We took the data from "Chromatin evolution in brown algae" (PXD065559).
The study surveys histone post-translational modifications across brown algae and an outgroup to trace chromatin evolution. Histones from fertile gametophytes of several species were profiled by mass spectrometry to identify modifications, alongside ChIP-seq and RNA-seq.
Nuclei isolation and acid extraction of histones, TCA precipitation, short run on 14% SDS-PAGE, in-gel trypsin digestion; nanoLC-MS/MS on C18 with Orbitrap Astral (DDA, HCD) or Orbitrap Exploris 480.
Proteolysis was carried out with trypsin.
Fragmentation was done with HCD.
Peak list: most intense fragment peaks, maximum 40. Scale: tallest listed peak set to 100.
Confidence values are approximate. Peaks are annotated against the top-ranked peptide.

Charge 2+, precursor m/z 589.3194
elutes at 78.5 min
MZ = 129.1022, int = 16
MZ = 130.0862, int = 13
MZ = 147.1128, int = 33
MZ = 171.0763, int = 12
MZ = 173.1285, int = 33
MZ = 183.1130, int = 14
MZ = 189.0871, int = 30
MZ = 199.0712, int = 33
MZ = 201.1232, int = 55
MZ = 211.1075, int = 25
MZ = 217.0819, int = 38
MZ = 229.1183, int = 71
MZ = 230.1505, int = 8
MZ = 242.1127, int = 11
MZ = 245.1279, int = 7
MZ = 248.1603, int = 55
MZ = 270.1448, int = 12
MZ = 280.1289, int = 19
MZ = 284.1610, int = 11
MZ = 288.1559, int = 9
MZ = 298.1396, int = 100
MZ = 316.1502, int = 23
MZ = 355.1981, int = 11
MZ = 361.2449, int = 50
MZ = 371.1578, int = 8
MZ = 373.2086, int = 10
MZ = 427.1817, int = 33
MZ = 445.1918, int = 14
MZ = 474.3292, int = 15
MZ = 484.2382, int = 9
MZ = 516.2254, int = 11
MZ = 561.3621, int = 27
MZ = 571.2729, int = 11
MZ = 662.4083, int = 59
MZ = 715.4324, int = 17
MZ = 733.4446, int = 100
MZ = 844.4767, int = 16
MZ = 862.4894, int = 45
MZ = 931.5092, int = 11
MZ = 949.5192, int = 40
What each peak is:
  733.4446 y7
  298.1396 b3-18
  229.1183 b2
  662.4083 y6
  201.1232 a2
  248.1603 y2
  361.2449 y3
  862.4894 y8
  949.5192 y9
  217.0819 internal SE
  427.1817 b4-18
  147.1128 y1
  199.0712 internal SE-18
  189.0871 internal TS
  561.3621 y5
  211.1075 b2-18
  316.1502 b3
  715.4324 y7-18
  129.1022 y1-18
  844.4767 y8-18
  474.3292 y4
  445.1918 b4
  130.0862 y1-17
  171.0763 internal TS-18
  516.2254 b5
  931.5092 y9-18
  373.2086 internal ATSI
  288.1559 a3
  230.1505 y2-18
Matches: {"(fo)-SLSEATSILTK": "fairly high"}
Modified residues: formylation on the N-terminus
Chemical formula: C50H88N12O20
Theoretical neutral mass: 1176.6238 Da
Error: +0.4 ppm
Matched intensity: 87%
Backbone bonds with an ion: 9 of 10
Stretches of unproven order: S1-L2